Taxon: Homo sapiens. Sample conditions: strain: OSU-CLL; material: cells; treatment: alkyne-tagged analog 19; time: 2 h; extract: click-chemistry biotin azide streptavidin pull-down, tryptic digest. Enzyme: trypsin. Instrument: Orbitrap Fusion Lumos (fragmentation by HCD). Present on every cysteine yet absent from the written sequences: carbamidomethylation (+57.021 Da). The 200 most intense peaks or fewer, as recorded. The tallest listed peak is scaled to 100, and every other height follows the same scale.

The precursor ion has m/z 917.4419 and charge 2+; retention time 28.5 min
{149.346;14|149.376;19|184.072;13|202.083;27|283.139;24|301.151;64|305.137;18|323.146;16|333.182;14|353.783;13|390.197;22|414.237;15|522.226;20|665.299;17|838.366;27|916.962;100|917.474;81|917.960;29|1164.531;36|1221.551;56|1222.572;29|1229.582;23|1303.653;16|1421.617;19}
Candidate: NSVLAQGPGATSSAANTCK
Estimated probability: 90%
Modified residues: only the fixed ones | Chemical formula: C73H124N24O29S | Theoretical neutral mass: 1832.8687 Da | Matched intensity: 40% | Backbone bonds with an ion: 7 of 18 | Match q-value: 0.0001 | Organism: Homo sapiens | Precursor neutral mass: 1832.869 Da
Fragment ions: 184.072 -> b2-H2O | 202.083 -> b2 | 283.139 -> b3-H2O | 301.151 -> b3 | 414.237 -> b4 | 522.226 -> y4 | 838.366 -> y8 | 1164.531 -> y12 | 1221.551 -> y13